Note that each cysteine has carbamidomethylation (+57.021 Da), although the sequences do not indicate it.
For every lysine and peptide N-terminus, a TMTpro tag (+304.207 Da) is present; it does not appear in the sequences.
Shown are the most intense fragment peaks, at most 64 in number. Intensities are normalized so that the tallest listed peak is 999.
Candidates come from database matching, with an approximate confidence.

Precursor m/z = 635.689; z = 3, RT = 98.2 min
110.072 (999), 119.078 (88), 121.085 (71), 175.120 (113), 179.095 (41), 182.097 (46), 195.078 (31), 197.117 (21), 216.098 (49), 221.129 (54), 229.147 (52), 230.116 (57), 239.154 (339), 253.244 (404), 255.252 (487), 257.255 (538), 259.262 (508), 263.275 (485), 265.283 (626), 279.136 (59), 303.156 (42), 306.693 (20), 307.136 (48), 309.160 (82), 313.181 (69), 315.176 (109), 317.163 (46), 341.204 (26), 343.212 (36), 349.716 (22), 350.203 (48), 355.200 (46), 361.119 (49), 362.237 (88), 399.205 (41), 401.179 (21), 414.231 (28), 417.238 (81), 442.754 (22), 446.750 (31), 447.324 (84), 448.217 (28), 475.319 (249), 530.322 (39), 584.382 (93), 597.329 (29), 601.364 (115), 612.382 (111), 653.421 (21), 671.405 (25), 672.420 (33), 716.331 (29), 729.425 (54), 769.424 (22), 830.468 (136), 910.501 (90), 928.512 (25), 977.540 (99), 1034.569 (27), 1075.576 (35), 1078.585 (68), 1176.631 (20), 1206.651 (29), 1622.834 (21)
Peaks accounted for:
immonium H 110.072
y1 175.120
b3²⁺ 306.693
b4-H2O²⁺ 341.204
b4²⁺ 350.203
b1 362.237
b5²⁺ 414.231
y3 417.238
a2 447.324
int(FTQA) 448.217
b2 475.319
y4 530.322
a3 584.382
y5 601.364
b3 612.382
y6 729.425
y7 830.468
b6-H2O 910.501
b6 928.512
y8 977.540
b7 1075.576
y9 1078.585
b8 1176.631
y10 1206.651
Call: GLHSQTFTQALLER
Probability: 99%
Mods: only the fixed ones | Formula: C78[13C]7H138N22[15N]2O25 | Calculated mass: 1904.0441 Da | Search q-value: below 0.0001 | Observed mass: 1904.045 Da | Order not fixed by the main ion series: L12-E13

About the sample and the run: Origin (species): Cricetulus griseus. Conditions of this sample: run type: fraction series; strain: CHO-K1 GS; material: cells; extract: tryptic peptides, high pH reversed-phase fraction; fraction: fraction 3. Digestion: trypsin. The mass spectrometer was timsTOF Pro.